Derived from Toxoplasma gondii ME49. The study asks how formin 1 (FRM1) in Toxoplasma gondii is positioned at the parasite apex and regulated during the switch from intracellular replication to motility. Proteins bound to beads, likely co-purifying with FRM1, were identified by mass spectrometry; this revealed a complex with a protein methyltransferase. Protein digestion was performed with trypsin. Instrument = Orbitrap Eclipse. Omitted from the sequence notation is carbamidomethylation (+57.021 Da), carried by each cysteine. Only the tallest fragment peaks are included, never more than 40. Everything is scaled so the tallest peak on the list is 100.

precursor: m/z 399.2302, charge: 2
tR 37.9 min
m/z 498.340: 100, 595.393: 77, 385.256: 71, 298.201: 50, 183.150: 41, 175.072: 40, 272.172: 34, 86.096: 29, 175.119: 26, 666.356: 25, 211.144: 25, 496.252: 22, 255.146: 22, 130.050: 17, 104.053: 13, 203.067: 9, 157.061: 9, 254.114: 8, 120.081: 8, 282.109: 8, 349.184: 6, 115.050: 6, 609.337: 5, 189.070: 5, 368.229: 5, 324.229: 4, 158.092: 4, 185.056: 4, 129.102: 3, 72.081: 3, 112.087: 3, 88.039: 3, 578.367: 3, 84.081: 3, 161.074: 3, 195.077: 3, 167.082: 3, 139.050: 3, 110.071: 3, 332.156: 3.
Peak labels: 175.119: y1 +R, 272.172: y2 +P, 385.256: y3 +L, 498.340: y4 +L, 595.393: y5 +P, 298.201: y5²⁺, 203.067: b2 +DS, 158.092: y1-NH3, 255.146: y2-NH3, 368.229: y3-NH3, 578.367: y5-NH3, 185.056: b2-H2O, 282.109: b3-H2O, 88.039: a1, 175.072: a2, 183.150: int(PL-CO), 211.144: int(PL), 324.229: int(PLL), 86.096: Imm-L/I, 112.087: Imm-R-NH3
Top candidate: DSPLLPR - 99%
Chemical formula: C35H60N10O11
Precursor error: +1.9 ppm
Explained intensity: 79%
Bonds covered: 5 of 6
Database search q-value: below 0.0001
Protein's organism: Toxoplasma gondii
Observed mass: 796.446 Da